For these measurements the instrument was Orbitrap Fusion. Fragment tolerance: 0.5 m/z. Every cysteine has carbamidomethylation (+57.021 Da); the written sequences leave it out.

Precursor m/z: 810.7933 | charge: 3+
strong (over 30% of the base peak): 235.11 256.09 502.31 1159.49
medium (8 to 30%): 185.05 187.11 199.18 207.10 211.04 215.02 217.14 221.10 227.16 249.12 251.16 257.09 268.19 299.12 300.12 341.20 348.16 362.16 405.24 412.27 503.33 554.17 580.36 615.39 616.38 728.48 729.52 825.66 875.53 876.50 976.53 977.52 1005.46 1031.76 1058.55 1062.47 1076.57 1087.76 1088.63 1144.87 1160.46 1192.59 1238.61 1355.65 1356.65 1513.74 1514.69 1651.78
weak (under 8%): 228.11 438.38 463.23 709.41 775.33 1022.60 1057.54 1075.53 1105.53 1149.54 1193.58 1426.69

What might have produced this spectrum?
AALLNAILHSAYSETFLLPHLK[Label:13C(6)15N(2)] - 99%

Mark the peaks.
[(251.16, "y2-17"), (256.09, "b3"), (268.19, "y2"), (341.20, "a4"), (405.24, "y3"), (438.38, "y7^2"), (502.31, "y4"), (503.33, "y4 M+1"), (554.17, "b6"), (615.39, "y5"), (616.38, "y5 M+1"), (728.48, "y6"), (729.52, "y6 M+1"), (875.53, "y7"), (876.50, "y7 M+1"), (976.53, "y8 or a10"), (1022.60, "y18-18^2"), (1031.76, "y18^2"), (1057.54, "b11-18"), (1058.55, "b11-17"), (1075.53, "b11"), (1105.53, "y9"), (1144.87, "y20^2"), (1192.59, "y10"), (1193.58, "y10 M+1"), (1238.61, "b12"), (1355.65, "y11"), (1356.65, "y11 M+1"), (1426.69, "y12"), (1513.74, "y13"), (1514.69, "y13 M+1")]

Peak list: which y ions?
y2, y3, y4, y5, y6, y7, y9, y10, y11, y12, y13, y18 and y20.

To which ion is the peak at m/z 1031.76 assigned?
The signal at m/z 1031.76 corresponds to y18^2, namely the last 18 residues (NAILHSAYSETFLLPHLK), charge 2+.

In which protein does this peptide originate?
Nucleolar protein 11 (NOL11, Q9H8H0), residues 585 to 606.